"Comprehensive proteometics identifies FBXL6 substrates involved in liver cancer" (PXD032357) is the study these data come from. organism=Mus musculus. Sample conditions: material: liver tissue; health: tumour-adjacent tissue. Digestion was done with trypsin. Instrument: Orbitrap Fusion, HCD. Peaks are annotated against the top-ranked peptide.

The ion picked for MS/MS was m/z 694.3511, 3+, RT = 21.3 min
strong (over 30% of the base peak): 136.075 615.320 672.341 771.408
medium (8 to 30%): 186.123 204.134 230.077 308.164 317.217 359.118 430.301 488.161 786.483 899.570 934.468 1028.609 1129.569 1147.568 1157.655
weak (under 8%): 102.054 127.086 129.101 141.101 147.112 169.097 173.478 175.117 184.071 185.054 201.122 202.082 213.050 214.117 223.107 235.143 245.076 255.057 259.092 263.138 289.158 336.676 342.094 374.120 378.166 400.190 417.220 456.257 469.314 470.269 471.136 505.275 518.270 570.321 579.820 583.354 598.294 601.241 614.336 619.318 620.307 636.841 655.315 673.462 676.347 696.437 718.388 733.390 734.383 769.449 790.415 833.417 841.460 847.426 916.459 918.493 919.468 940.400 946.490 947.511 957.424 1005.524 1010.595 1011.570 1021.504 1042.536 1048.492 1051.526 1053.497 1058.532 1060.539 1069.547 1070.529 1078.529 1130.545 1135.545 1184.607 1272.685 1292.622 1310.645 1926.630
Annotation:
672.341 → y6
771.408 → y7
615.320 → y5
136.075 → imm Y
186.123 → a2
934.468 → y8
1129.569 → b10-18
308.164 → y5^2
1147.568 → b10
1135.545 → y11
202.082 → internal-GGS
456.257 → b3
518.270 → y4
214.117 → b2
235.143 → internal-YV-28
1130.545 → b10-17
655.315 → y6-17
946.490 → b7
184.071 → internal-GGS-18
417.220 → y3
175.117 → y1
833.417 → b6
505.275 → internal-VK[GG]Y
718.388 → b5
916.459 → y8-18
289.158 → y2
1021.504 → y9
1078.529 → y10
336.676 → y6^2
1060.539 → b9
263.138 → internal-YV
598.294 → y5-17
378.166 → internal-YVD
1292.622 → b11-18
1310.645 → b11
1042.536 → b9-18
619.318 → b4
400.190 → y3-17
Best match: NVK[GG]YVDLGGSYVGPTQNR
Posterior probability: 99%
PTMs: a diglycine remnant of ubiquitin on K3; Mass error: -1.1 ppm; Explained intensity: 57%; From protein: Amine oxidase [flavin-containing] B (Maob, Q8BW75); Position in protein: 50-67; Species: Mus musculus; Order not fixed by the main ion series: N1-V2